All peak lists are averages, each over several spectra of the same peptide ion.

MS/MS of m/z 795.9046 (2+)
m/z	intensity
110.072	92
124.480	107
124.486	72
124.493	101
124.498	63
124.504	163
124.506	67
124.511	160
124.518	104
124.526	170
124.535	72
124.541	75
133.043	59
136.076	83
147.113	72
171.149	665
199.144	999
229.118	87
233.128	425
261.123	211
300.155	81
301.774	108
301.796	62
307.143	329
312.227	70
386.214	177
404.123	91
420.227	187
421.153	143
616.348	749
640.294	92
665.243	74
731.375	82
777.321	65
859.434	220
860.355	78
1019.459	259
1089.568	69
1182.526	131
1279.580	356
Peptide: VVLPYC[Carbamidomethyl]GADPVLC[Carbamidomethyl]K
Confidence: confident, 99%
Alternatives: nothing close
Modifications: carbamidomethylation on C6 and carbamidomethylation on C13 | Calculated monoisotopic mass: 1589.7946 Da | Taxon: Escherichia coli | Stretches of unproven order: G7-A8, P10-V11
What each peak is: 147.11 -> y1, 307.14 -> y2, 420.23 -> y3, 616.35 -> y5, 731.38 -> y6, 859.43 -> y8, 1019.46 -> y9, 1182.53 -> y10, 1279.58 -> y11, 640.29 -> y11++, 199.14 -> b2, 312.23 -> b3, 171.15 -> a2, 233.13 -> int PY-CO, 261.12 -> int PY, 404.12 -> int C[Carbamidomethyl]GAD, 421.15 -> int PYC[Carbamidomethyl], 133.04 -> Imm-C(cam), 136.08 -> Imm-Y

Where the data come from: Sample: Escherichia coli. Fragmentation type: HCD.